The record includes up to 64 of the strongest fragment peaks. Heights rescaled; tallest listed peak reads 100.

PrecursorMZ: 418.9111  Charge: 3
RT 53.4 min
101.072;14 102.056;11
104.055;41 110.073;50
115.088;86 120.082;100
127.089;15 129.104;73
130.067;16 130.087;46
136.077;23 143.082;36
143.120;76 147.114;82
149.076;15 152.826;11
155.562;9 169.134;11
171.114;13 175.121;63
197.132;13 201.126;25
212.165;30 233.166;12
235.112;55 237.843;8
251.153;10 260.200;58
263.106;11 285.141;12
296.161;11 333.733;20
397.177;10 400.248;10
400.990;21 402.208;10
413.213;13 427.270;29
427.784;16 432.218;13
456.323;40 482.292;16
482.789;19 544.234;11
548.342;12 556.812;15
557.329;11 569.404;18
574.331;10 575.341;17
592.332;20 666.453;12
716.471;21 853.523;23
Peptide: AAMQHFLPVLK (99%)
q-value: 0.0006
Protein's organism: Homo sapiens
Order not shown by the fragments: M3-Q4, P8-V9
Annotation:
m/z 147.114: y1
m/z 260.200: y2
m/z 456.323: y4
m/z 569.404: y5
m/z 716.471: y6
m/z 853.523: y7
m/z 427.270: y7 2+
m/z 556.812: y9 2+
m/z 592.332: y10 2+
m/z 143.082: b2
m/z 129.104: y1-H2O
m/z 130.087: y1-NH3
m/z 482.789: y8-NH3 2+
m/z 115.088: a2
m/z 544.234: internal MQHF
m/z 101.072: Q immonium
m/z 104.055: M immonium
m/z 110.073: H immonium
m/z 120.082: F immonium

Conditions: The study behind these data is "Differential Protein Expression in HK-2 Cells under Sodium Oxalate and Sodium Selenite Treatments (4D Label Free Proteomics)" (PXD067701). The sample comes from Homo sapiens. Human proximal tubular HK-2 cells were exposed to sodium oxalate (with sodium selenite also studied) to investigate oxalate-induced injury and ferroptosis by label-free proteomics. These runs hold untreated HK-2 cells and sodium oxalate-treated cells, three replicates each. Recorded for this sample: strain: HK-2; material: cells. Protease: trypsin. Mass spectrometer Q Exactive, fragmentation HCD.